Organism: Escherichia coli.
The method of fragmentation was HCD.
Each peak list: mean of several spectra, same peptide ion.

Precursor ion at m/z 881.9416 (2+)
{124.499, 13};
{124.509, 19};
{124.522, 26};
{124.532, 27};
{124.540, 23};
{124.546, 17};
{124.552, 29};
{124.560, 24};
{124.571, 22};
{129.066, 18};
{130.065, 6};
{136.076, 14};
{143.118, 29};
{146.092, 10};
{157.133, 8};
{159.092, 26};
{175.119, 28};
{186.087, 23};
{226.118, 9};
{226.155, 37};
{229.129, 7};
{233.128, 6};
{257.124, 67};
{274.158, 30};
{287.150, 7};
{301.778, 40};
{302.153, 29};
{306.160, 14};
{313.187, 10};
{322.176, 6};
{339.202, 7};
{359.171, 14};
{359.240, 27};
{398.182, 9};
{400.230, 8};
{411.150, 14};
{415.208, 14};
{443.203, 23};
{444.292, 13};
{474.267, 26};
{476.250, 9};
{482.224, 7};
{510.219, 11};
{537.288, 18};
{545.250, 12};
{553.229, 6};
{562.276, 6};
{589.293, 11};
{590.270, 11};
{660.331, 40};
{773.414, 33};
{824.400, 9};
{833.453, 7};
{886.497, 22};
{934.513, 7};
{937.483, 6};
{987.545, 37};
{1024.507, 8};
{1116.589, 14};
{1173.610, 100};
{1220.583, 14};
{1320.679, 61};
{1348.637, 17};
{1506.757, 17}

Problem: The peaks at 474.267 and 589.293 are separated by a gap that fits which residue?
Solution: The difference is 115.026, which corresponds to aspartate (D), residue mass 115.027.

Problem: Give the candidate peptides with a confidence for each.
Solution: AGQWFGETLIADDALR
Posterior probability: 99%

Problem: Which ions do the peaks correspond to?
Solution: 129.066 b2 | 159.092 immonium W | 175.119 y1 | 186.087 int GQ | 229.129 a3 | 257.124 b3 | 359.240 y3 | 415.208 a4 | 443.203 b4 | 474.267 y4 | 562.276 a5 | 589.293 y5 | 590.270 b5 | 660.331 y6 | 773.414 y7 | 886.497 y8 | 987.545 y9 | 1116.589 y10 | 1173.610 y11 | 1320.679 y12 | 1506.757 y13